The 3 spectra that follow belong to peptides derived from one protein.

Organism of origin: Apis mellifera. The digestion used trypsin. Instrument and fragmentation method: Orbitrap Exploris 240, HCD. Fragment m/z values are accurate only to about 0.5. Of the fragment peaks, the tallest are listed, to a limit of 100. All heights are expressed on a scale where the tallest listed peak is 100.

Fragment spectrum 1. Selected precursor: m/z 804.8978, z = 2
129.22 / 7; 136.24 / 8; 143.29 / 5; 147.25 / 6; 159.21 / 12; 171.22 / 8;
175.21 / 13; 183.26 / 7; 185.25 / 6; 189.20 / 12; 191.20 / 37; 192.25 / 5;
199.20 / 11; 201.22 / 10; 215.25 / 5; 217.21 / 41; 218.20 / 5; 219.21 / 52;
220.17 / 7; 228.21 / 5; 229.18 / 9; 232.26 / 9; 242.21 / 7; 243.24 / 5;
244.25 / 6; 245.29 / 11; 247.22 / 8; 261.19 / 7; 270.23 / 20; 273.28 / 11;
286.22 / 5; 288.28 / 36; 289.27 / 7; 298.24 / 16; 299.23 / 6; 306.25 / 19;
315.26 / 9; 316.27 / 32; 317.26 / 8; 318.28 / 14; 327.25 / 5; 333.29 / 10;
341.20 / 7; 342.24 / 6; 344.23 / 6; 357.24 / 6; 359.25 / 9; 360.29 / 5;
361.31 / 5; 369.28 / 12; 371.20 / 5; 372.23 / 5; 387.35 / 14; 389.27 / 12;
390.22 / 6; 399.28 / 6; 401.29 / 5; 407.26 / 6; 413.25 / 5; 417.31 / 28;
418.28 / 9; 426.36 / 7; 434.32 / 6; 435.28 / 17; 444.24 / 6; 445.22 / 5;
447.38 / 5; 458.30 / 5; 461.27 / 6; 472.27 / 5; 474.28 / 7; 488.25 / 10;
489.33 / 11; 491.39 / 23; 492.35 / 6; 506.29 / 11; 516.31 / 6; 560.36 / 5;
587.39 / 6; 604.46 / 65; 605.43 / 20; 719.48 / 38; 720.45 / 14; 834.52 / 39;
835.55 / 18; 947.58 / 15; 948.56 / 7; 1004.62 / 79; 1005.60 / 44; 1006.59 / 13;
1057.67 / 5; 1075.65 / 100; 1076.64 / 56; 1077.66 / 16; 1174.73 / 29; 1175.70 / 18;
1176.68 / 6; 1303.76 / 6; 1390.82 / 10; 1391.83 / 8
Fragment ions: 175.21 = y1 +R; 232.26 = y2 +G; 333.29 = y3 +T; 434.32 = y4 +T; 491.39 = y5 +G; 604.46 = y6 +L; 719.48 = y7 +D; 834.52 = y8 +D; 947.58 = y9 +I; 1004.62 = y10 +G; 1075.65 = y11 +A; 1174.73 = y12 +V; 1303.76 = y13 +E; 1390.82 = y14 +S; 219.21 = b2 +FA; 306.25 = b3 +S; 435.28 = b4 +E; 605.43 = b6 +VA; 1175.70 = b12; 215.25 = y2-17; 315.26 = y3-18; 316.27 = y3-17; 1057.67 = y11-18; 201.22 = b2-18; 288.28 = b3-18; 516.31 = b5-18; 191.20 = a2; 407.26 = a4; 506.29 = a5; 417.31 = b4-18 or y4-17; 492.35 = y5 isotope; 720.45 = y7 isotope; 835.55 = y8 isotope; 948.56 = y9 isotope; 1076.64 = y11 isotope; 1176.68 = b12 isotope; 1391.83 = y14 isotope
Assignment: FASEVAGIDDLGTTGR (prob. 99%)

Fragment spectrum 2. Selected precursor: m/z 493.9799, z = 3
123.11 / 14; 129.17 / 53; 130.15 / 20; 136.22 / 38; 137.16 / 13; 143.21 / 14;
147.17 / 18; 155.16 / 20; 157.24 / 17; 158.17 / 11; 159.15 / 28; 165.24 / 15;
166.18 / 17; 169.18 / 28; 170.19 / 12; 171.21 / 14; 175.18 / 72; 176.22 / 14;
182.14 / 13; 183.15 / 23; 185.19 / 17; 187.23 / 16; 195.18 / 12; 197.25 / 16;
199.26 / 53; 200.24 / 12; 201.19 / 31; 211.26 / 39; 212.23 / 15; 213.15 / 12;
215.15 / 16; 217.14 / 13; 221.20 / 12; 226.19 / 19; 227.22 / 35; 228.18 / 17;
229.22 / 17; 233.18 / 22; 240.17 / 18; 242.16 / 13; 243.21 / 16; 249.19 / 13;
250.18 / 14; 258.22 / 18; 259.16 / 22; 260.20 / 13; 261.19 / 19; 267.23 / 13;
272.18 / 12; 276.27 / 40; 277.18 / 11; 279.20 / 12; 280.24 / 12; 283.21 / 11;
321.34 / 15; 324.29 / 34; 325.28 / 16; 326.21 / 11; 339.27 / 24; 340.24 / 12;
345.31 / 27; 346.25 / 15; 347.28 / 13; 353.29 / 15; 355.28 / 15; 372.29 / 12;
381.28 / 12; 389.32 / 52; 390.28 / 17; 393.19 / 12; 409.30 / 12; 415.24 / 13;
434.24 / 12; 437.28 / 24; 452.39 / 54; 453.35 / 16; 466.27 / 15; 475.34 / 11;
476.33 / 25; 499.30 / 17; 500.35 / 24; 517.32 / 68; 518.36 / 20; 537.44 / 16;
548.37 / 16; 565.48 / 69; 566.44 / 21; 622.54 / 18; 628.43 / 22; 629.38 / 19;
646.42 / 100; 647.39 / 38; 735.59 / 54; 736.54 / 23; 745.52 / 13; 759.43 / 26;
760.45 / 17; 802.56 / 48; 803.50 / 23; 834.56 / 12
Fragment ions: 175.18 = y1 +R; 276.27 = y2 +T; 389.32 = y3 +L; 517.32 = y4 +Q; 646.42 = y5 +E; 745.52 = y6 +V; 802.56 = y7 +G; 226.19 = b2 +KP; 339.27 = b3 +L; 452.39 = b4 +I; 565.48 = b5 +I; 735.59 = b7 +LG; 834.56 = b8 +V; 258.22 = y2-18; 372.29 = y3-17; 500.35 = y4-17; 390.28 = y3 isotope; 453.35 = b4 isotope; 518.36 = y4 isotope; 566.44 = b5 isotope; 647.39 = y5 isotope; 736.54 = b7 isotope; 803.50 = y7 isotope
Assignment: KPLIILGVEQLTR (prob. 99%)

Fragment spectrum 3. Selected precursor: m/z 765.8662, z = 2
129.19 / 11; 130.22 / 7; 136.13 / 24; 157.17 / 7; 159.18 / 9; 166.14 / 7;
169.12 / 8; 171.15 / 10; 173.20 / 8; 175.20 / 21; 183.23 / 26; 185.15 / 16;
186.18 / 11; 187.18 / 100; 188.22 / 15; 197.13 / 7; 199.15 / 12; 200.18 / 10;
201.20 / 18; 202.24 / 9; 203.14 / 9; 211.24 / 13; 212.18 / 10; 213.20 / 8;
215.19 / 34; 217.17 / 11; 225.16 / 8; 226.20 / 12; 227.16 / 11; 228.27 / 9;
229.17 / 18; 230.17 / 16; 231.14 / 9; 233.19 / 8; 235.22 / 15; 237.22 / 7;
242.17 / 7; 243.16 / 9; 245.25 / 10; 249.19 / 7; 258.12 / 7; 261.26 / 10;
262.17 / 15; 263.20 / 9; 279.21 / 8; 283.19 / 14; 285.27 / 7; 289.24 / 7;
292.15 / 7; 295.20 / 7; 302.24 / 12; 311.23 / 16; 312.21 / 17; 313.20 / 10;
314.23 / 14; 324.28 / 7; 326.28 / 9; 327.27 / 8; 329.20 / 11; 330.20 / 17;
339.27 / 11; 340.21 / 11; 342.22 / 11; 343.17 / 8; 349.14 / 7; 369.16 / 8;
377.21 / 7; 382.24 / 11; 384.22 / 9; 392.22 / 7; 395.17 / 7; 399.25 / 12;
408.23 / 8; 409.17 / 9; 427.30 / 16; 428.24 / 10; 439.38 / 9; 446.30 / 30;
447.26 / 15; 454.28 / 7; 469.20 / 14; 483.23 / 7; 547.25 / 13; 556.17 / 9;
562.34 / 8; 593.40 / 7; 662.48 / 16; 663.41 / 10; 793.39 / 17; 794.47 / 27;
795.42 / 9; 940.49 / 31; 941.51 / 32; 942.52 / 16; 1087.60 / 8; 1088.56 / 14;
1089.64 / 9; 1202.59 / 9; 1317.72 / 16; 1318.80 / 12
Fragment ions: 175.20 = y1 +R; 262.17 = y2 +S; 446.30 = y4 +AI; 662.48 = y6 +TD; 793.39 = y7 +M; 940.49 = y8 +F; 1087.60 = y9 +F; 215.19 = b2 +TL; 330.20 = b3 +D; 157.17 = y1-18; 197.13 = b2-18; 312.21 = b3-18; 427.30 = b4-17; 187.18 = a2; 302.24 = a3
Assignment: TLDNFFMTDAISR (prob. 99%)

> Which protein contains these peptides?
NADH-ubiquinone oxidoreductase 75 kDa subunit, mitochondrial (Ndufs1, A0A7M6W5S3).

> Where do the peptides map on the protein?
FASEVAGIDDLGTTGR (192-207), KPLIILGVEQLTR (477-489), TLDNFFMTDAISR (695-707).

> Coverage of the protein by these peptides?
The peptides cover 42 of the 727 residues, i.e. 6%.